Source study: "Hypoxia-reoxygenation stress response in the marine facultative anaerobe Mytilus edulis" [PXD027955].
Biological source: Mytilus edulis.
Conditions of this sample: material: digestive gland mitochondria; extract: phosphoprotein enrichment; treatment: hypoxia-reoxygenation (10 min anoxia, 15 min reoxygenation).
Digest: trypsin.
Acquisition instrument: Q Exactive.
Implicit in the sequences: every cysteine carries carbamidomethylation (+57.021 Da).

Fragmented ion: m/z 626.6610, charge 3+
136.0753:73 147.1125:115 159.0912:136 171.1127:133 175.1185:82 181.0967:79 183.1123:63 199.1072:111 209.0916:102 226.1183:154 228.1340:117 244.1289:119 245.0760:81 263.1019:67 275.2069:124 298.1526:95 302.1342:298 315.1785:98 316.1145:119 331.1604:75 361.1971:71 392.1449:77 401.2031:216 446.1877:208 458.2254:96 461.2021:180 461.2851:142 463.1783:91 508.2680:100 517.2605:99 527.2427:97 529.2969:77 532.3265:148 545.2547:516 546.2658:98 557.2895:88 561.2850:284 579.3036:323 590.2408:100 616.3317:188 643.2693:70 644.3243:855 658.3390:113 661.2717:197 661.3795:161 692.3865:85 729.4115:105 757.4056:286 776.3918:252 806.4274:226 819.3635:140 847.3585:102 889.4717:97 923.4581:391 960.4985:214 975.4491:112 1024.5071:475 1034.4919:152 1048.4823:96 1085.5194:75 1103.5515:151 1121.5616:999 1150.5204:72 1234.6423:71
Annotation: {"147.1125": "y(1)", "275.2069": "y(2)", "461.2851": "y(3)", "532.3265": "y(4)", "776.3918": "y(6)", "923.4581": "y(7)", "1024.5071": "y(8)", "1121.5616": "y(9)", "561.2850": "y(9)++", "1234.6423": "y(10)", "244.1289": "b(2)", "331.1604": "b(3)", "446.1877": "b(4)", "545.2547": "b(5)", "644.3243": "b(6)", "757.4056": "b(7)", "1103.5515": "y(9)-H2O", "226.1183": "b(2)-H2O", "527.2427": "b(5)-H2O", "517.2605": "a(5)", "616.3317": "a(6)", "729.4115": "a(7)", "171.1127": "internal PT-CO", "181.0967": "internal PT-H2O", "199.1072": "internal PT", "245.0760": "internal DE", "263.1019": "internal FD", "302.1342": "internal SDV", "315.1785": "internal WK", "316.1145": "internal DEA", "392.1449": "internal FDE", "401.2031": "internal SDVV", "461.2021": "internal PTFD", "463.1783": "internal FDEA", "590.2408": "internal PTFDE", "159.0912": "imm(W)"}
Match: DKSDVVIPTFDEAWKK
Reliability: 99%
Modified residues: none | Chemical formula: C86H132N20O27 | Calculated monoisotopic mass: 1876.9571 Da | Share of listed intensity explained: 70% | Bonds covered: 13 of 15 | Observed mass: 1876.961 Da | Order taken from the database: D1-K2, D11-E12